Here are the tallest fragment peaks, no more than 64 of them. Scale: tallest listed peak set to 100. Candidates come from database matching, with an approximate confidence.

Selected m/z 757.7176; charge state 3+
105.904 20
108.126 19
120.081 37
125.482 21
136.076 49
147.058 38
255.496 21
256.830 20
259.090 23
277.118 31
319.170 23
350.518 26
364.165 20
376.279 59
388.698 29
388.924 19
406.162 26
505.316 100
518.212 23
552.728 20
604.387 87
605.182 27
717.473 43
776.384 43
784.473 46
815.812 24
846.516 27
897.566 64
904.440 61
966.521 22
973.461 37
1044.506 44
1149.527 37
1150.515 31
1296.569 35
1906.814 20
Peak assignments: {"376.279": "y1", "505.316": "y2", "604.387": "y3", "717.473": "y4", "846.516": "y5", "776.384": "b5", "904.440": "b6", "1149.527": "b8", "277.118": "internal FE", "406.162": "internal FEE", "120.081": "F immonium"}
Candidates, best first:
1. (tmt)-TC(pam)DGVQC(pam)AFEELVEK(tmt) - firm
Modifications: a TMT 6/10/11-plex tag on the N-terminus, propionamide on C2, propionamide on C7 and a TMT 6/10/11-plex tag on K15; Chemical formula: C92[13C]8H161N21[15N]2O32S2; Monoisotopic mass: 2270.1329 Da; Precursor error: -0.8 ppm; Explained intensity: 43%; Bond coverage: 8 of 14; Organism: Mus musculus; Order not fixed by the main ion series: T1-V5, C7-A8, F9-E10

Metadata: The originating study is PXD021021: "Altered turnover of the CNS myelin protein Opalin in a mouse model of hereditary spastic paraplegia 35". Biological source: Mus musculus. Conditions of this sample: material: brain myelin; mixed conditions: wild type and FA2H knockout at 6, 13 and 17 months. Protease used: trypsin. Instrument of acquisition: LTQ Orbitrap Velos. Multiply charged fragments may be listed at their singly charged m/z, since the data were charge-deconvoluted.